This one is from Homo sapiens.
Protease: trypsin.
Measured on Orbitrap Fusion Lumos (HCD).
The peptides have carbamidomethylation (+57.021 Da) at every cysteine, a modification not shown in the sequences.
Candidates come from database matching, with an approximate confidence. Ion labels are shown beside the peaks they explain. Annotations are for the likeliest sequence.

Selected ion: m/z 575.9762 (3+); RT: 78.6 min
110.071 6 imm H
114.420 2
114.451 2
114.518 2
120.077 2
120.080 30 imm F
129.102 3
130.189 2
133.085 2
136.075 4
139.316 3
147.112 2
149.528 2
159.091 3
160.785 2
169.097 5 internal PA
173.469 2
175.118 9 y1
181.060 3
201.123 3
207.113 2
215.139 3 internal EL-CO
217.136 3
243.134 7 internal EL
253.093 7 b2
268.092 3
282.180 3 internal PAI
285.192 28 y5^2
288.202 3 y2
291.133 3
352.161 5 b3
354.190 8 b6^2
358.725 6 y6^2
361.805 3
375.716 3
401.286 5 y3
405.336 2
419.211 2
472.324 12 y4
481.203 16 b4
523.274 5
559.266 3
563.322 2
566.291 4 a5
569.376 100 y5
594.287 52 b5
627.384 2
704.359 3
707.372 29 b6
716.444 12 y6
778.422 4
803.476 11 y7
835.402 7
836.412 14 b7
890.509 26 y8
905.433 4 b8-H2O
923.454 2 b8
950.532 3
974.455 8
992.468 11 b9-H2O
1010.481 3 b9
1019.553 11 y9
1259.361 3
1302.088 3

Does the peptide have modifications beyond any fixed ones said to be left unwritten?
No modifications to list.

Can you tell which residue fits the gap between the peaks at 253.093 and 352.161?
Gap 99.068: valine (V), residue mass 99.068.

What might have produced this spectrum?
1. HDVELLESSFPAILR - confident, 99%